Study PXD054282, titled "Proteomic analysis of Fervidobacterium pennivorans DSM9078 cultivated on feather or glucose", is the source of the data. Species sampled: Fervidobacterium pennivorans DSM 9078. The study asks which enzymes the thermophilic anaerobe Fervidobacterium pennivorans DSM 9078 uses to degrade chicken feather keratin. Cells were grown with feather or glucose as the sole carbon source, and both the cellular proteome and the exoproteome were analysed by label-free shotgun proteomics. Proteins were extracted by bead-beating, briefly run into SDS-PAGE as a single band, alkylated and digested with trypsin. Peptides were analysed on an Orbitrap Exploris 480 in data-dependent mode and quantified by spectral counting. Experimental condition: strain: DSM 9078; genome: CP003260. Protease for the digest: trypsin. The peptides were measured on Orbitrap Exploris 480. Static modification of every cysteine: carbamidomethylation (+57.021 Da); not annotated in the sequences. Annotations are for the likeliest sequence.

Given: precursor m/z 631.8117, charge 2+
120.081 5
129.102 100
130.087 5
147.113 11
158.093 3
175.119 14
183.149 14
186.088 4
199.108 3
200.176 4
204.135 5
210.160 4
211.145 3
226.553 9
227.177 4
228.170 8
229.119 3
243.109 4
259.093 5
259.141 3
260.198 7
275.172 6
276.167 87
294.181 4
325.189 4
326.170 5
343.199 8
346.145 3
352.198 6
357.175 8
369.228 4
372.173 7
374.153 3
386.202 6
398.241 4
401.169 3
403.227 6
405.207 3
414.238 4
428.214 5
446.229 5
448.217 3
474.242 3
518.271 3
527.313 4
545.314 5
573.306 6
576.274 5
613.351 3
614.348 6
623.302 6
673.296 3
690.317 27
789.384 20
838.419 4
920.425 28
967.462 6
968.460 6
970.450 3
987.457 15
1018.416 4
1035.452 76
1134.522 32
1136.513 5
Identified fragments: 175.119: y1 +R | 276.167: y2 +T | 448.217: y4 +GD | 576.274: y5 +Q | 690.317: y6 +N | 789.384: y7 +V | 920.425: y8 +M | 1035.452: y9 +D | 1134.522: y10 +V | 228.170: b2 +KV | 343.199: b3 +D | 474.242: b4 +M | 573.306: b5 +V | 987.457: b9 | 158.093: y1-NH3 | 259.141: y2-NH3 | 673.296: y6-NH3 | 210.160: b2-H2O | 211.145: b2-NH3 | 325.189: b3-H2O | 326.170: b3-NH3 | 200.176: a2 | 545.314: a5 | 623.302: parent-NH3^2 | 186.088: int(QG) | 243.109: int(NQ) | 346.145: int(VDM)
What it could be:
1. KVDMVNQGDTR	99%
Calculated monoisotopic mass: 1261.6085 Da | Precursor error: +0.3 ppm | Explained intensity: 57% | Protein: Probable septum site-determining protein MinC (minC, H9UD30) | Residues: 91-101 | Organism: Fervidobacterium pennivorans | Observed mass: 1261.609 Da | Order not shown by the fragments: G8-D9